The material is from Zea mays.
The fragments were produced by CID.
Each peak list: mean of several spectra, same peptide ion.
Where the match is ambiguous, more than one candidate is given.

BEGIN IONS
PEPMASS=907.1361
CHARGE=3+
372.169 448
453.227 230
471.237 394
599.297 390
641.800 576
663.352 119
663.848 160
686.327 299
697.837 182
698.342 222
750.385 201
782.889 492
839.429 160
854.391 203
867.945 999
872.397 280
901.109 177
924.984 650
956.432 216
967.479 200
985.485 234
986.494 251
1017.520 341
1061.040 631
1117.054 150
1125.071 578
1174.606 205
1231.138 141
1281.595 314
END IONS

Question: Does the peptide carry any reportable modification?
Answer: The answer is no.

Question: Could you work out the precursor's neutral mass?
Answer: 2718.386 Da. Working: subtract the proton mass 1.00728 from the m/z, then multiply by 3.

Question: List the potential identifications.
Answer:
1. EELVQSWIGLGLLPDLSDIEEAHR (prob. 0.99)

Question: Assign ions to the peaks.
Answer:
ion	m/z
b3	372.169
b4-H2O	453.227
b4	471.237
b5	599.297
b6	686.327
y12^2	697.837
y12^2 M+1	698.342
y14^2	782.889
y15^2	839.429
b7-H2O	854.391
y16^2	867.945
b7	872.397
p-H2O^3	901.109
y8	956.432
b8-H2O	967.479
b8	985.485
b8 M+1	986.494
y18^2	1017.520
y19^2	1061.040
y20^2	1125.071
y21^2	1174.606
y22^2	1231.138
y11	1281.595

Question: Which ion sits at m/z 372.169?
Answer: The peak at m/z 372.169 is assigned to b3, which represents the first 3 residues (EEL), charge 1+.

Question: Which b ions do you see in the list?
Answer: b3, b4, b5, b6, b7 and b8.

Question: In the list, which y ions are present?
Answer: y8, y11, y12, y14, y15, y16, y18, y19, y20, y21 and y22.